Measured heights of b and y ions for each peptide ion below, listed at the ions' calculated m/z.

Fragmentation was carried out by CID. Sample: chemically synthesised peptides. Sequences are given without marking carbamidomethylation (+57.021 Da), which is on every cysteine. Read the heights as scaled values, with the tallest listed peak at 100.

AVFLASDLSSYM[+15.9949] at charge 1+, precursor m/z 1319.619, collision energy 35
-----
[817.445,100] (b8+)
[1154.573,61] (b11+)
[904.477,59] (b9+)
[818.324,28] (y7+)
[704.361,22] (b7+)
[991.509,17] (b10+)
[1149.513,17] (y10+)
[889.361,13] (y8+)
[1002.445,11] (y9+)
[616.265,9] (y5+)
[502.302,7] (b5+)
[731.292,7] (y6+)
[589.334,6] (b6+)
[1248.582,4] (y11+)
[431.265,2] (b4+)
[503.181,2] (y4+)
-----

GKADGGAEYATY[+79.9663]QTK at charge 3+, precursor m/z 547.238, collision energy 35
-----
[720.296,100] (y5+)
[396.170,82] (y6++)
[425.190,76] (b9++)
[460.709,75] (b10++)
[686.310,71] (b8+)
[477.702,56] (y7++)
[849.374,55] (b9+)
[511.233,49] (b11++)
[360.652,45] (y5++)
[619.249,42] (y4+)
[747.301,42] (b14++)
[634.763,27] (y11++)
[791.333,27] (y6+)
[372.188,22] (b4+)
[557.268,18] (b7+)
[696.777,18] (b13++)
[920.411,18] (b10+)
[186.124,13] (b2+)
[257.161,13] (b3+)
[429.209,13] (b5+)
[343.659,11] (b8++)
[577.742,11] (y9++)
[486.231,9] (b6+)
[632.748,9] (b12++)
[376.219,7] (y3+)
[954.397,7] (y7+)
[243.619,5] (b6++)
[248.160,5] (y2+)
[606.253,5] (y10++)
[186.598,4] (b4++)
[310.128,4] (y4++)
[692.277,4] (y12++)
[188.613,2] (y3++)
[215.108,2] (b5++)
[279.138,2] (b7++)
[727.795,2] (y13++)
-----

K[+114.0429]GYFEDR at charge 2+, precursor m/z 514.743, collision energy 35
-----
[729.320,100] (y5+)
[566.257,92] (y4+)
[463.230,81] (b3+)
[290.146,77] (y2+)
[739.341,55] (b5+)
[786.342,52] (y6+)
[419.188,47] (y3+)
[300.167,34] (b2+)
[854.368,32] (b6+)
[175.119,31] (y1+)
[610.298,27] (b4+)
[283.632,3] (y4++)
[393.674,2] (y6++)
[427.688,2] (b6++)
-----

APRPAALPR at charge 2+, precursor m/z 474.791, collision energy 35
-----
[624.383,100] (y6+)
[456.293,57] (y4+)
[677.409,52] (b7+)
[390.746,26] (y7++)
[439.272,26] (y8++)
[325.198,23] (b3+)
[387.735,19] (b8++)
[175.119,18] (y1+)
[564.325,13] (b6+)
[774.462,13] (b8+)
[422.251,12] (b4+)
[272.172,10] (y2+)
[527.330,9] (y5+)
[385.256,7] (y3+)
[493.288,4] (b5+)
[211.629,3] (b4++)
[312.695,3] (y6++)
[339.208,3] (b7++)
[169.097,2] (b2+)
[228.650,2] (y4++)
[247.148,2] (b5++)
[282.666,2] (b6++)
-----

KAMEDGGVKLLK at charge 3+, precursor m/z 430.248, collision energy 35
-----
[580.821,100] (y11++)
[357.747,87] (y7++)
[575.249,26] (b5+)
[545.302,23] (y10++)
[571.816,13] (b11++)
[147.113,11] (y1+)
[415.261,11] (y8++)
[501.376,8] (y4+)
[515.273,8] (b10++)
[373.281,6] (y3+)
[479.782,6] (y9++)
[714.487,6] (y7+)
[187.144,4] (y3++)
[260.197,4] (y2+)
[329.237,4] (y6++)
[331.180,4] (b3+)
[460.222,4] (b4+)
[689.292,2] (b7+)
[788.361,2] (b8+)
[829.514,2] (y8+)
-----